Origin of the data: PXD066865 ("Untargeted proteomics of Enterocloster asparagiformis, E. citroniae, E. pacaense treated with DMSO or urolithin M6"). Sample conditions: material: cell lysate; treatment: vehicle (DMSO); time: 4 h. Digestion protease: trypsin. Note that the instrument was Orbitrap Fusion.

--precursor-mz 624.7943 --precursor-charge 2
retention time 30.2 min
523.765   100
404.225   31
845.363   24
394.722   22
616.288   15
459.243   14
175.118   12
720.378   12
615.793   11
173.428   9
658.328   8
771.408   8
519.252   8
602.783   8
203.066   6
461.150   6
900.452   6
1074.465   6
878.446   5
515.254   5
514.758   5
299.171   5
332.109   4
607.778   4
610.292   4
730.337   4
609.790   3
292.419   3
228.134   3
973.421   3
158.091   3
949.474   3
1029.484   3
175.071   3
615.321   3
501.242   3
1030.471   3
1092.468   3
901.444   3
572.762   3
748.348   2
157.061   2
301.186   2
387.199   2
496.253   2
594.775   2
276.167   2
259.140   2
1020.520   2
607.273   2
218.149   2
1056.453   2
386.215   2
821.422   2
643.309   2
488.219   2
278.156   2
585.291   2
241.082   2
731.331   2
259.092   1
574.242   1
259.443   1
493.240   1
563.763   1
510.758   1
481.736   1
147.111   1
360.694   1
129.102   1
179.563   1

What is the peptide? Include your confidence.
SDEELRDQTR, probability 99%

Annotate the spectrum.
158.091 is y1-NH3; 175.071 is a2; 175.118 is y1; 203.066 is b2; 241.082 is EE-H2O internal; 259.092 is EE internal; 259.140 is y2-NH3; 276.167 is y2; 332.109 is b3; 386.215 is y3-H2O; 387.199 is y3-NH3; 394.722 is y6++; 404.225 is y3; 459.243 is y7++; 461.150 is b4; 501.242 is y4-H2O; 514.758 is y8-H2O++; 515.254 is y8-NH3++; 519.252 is y4; 523.765 is y8++; 572.762 is y9-NH3++; 615.793 is precursor-H2O++; 658.328 is y5-NH3; 730.337 is b6; 771.408 is y6-NH3; 845.363 is b7; 900.452 is y7-NH3; 973.421 is b8; 1056.453 is b9-H2O; 1074.465 is b9

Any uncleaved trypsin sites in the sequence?
No cut occurred after R6, so the count is 1.

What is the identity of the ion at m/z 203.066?
The peak at m/z 203.066 is the ion b2, which here means the first 2 residues (SD), charge 1+.